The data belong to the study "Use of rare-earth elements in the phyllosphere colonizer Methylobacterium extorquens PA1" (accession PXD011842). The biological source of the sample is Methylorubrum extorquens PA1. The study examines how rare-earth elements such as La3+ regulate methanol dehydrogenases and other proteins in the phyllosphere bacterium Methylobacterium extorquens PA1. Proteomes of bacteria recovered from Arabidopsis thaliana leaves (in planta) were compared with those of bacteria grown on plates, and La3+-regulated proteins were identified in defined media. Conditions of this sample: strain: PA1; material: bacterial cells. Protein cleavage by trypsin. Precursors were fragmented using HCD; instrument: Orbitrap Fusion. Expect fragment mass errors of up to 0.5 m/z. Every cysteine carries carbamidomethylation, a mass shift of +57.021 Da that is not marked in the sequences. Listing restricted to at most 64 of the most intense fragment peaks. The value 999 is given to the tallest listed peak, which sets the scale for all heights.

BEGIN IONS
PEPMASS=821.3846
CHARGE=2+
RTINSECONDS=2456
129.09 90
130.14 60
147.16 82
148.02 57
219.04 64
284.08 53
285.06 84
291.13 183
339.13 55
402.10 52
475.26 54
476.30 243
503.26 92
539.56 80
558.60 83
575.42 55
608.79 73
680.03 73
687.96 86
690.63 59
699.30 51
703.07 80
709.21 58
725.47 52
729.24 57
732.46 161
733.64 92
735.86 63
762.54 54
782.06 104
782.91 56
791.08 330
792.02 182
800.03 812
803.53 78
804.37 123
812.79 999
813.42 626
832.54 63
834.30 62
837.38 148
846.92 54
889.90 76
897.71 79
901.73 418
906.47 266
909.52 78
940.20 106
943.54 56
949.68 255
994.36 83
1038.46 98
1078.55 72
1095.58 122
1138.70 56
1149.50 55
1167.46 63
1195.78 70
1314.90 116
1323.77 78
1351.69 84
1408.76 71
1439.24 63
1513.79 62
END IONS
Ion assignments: 147.16: y1 | 291.13: y3 | 476.30: y5 | 762.54: y8 | 909.52: y9 | 1038.46: y10 | 1167.46: y11 | 1314.90: y12 | 735.86: y13(2+) | 475.26: b3 | 994.36: b7 | 1095.58: b8 | 1351.69: b11 | 1408.76: b12 | 129.09: y1-H2O | 1078.55: b8-NH3 | 1323.77: a11 | 812.79: p-H2O(2+)
Ranked matches:
* [Carbamyl]-QRFEEFNTAGQGSK (confidence 0.80)
* something else (confidence 0.20)